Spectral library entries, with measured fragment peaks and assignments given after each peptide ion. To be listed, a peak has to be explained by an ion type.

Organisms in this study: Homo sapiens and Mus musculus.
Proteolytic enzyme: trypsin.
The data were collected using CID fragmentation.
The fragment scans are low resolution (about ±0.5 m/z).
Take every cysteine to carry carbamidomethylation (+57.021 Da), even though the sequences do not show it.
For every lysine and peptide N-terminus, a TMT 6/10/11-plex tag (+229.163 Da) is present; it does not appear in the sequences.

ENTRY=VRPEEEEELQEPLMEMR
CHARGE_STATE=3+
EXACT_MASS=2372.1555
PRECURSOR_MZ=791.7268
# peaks
[306.3,8] <y2+>,
[420.7,7] <b5++>,
[485.1,8] <b6++ or b2+>,
[549.9,28] <b7++>,
[614.3,33] <b8++>,
[671.0,29] <b9++>,
[679.2,20] <y5+>,
[735.1,60] <b10++>,
[759.3,23] <y6-NH3+>,
[760.3,8] <y6-NH3+ isotope>,
[776.5,100] <y6+>,
[785.9,19] <precursor-H2O+++>,
[799.5,8] <b11++>,
[904.4,7] <b13++>,
[905.3,25] <y7+>,
[906.4,13] <y7+ isotope>,
[944.9,10] <y15++>,
[1033.4,21] <y8+>,
[1034.5,29] <b15++>,
[1275.6,7] <y10+>,
[1340.5,6] <b9+>
Conf.: confident, 99%

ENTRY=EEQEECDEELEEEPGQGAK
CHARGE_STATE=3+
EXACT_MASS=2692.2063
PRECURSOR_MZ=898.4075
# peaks
[376.2,42] <y1+>,
[393.8,100] <y6++>,
[458.3,12] <y7++>,
[504.4,50] <y3+>,
[505.3,21] <y3+ isotope>,
[632.4,25] <y4+>,
[643.9,14] <y10++>,
[704.5,40] <b9++>,
[761.0,48] <b10++>,
[769.4,14] <y6-NH3+>,
[786.2,85] <y6+>,
[825.7,48] <b11++>,
[874.3,21] <b5+>,
[880.9,54] <b12-H2O++>,
[915.6,64] <y7+>,
[1173.6,22] <y9+>,
[1649.5,18] <b11+>
Conf.: confident, 99%

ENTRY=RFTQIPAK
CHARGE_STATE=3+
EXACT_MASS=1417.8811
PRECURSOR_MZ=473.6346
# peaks
[272.7,27] <y3++>,
[329.2,4] <y4++>,
[376.2,35] <y1+>,
[377.2,5] <y1+ isotope>,
[381.7,48] <b4++>,
[386.2,4] <b1+>,
[438.3,63] <b5++>,
[447.3,24] <y2+>,
[448.2,3] <y2+ isotope>,
[467.7,21] <precursor-H2O+++>,
[486.9,6] <b6++>,
[522.3,5] <b7++>,
[544.3,100] <y3+>,
[657.4,7] <y4+>,
[745.4,12] <b4-NH3+>,
[762.4,15] <b4+>,
[875.5,12] <b5+>,
[876.6,4] <b5+ isotope>
Conf.: confident, 99%